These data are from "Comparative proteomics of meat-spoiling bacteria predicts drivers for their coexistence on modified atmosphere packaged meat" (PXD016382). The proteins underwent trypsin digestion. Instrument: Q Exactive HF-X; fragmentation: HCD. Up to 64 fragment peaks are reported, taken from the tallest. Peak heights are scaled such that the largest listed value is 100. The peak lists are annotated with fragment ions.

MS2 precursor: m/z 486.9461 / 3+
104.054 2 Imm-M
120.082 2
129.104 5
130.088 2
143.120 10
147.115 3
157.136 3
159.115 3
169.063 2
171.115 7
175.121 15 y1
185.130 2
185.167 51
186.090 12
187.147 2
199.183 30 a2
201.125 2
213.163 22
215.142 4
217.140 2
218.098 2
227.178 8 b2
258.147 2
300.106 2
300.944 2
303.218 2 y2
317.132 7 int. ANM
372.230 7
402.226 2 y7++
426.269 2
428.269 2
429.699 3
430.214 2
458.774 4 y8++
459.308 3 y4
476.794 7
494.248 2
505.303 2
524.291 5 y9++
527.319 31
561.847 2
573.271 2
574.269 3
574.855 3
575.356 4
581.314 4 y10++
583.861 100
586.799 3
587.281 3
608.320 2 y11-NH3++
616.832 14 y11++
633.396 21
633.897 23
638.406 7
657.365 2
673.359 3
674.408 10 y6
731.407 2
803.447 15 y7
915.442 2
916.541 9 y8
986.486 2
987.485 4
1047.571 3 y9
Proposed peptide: LIANMLESQGVKR
Conf.: 99%
Calculated mass: 1457.8024 Da
Precursor error: +9.6 ppm
Measured neutral mass: 1457.816 Da